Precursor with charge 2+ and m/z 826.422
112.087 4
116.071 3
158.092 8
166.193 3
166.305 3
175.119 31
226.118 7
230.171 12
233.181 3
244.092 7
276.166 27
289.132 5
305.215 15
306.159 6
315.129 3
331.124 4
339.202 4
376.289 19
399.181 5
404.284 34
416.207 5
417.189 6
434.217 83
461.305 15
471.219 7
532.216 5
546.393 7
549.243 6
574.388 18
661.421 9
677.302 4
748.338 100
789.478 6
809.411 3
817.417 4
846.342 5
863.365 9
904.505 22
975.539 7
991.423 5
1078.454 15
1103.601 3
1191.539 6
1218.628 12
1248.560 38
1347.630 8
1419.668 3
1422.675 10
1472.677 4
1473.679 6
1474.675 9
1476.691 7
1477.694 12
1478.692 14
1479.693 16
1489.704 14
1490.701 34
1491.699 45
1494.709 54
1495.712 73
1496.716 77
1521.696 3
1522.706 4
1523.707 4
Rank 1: (tmtpro)-VGLSQDAQDQMR (0.99)
Modified residues: a TMTpro tag on the N-terminus
Molecular formula: C61[13C]7H115N19[15N]2O24S
Calculated mass: 1650.8320 Da
Explained intensity: 53%
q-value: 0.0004
Organism: Homo sapiens
Matched peaks: 748.338 = y6 | 434.217 = y3 | 1248.560 = y11 | 404.284 = b1 | 175.119 = y1 | 904.505 = b6 | 376.289 = a1 | 574.388 = b3 | 461.305 = b2 | 305.215 = tag ion | 1078.454 = y9 | 1218.628 = b9 | 863.365 = y7 | 661.421 = b4 | 158.092 = y1-NH3 | 975.539 = b7 | 244.092 = int(QD) | 546.393 = a3 | 549.243 = y4 | 417.189 = y3-NH3 | 789.478 = b5 | 306.159 = y2 | 1191.539 = y10 | 416.207 = y3-H2O | 991.423 = y8 | 289.132 = y2-NH3 | 846.342 = y7-NH3 | 532.216 = y4-NH3 | 677.302 = y5 | 331.124 = int(SQD) | 817.417 = prec-H2O++ | 112.087 = R-NH3 immonium | 1103.601 = b8 | 315.129 = int(QDA)

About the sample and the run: The sample originates from Homo sapiens. Sample details: material: cells. The sample was digested using trypsin. Fragmentation | HCD.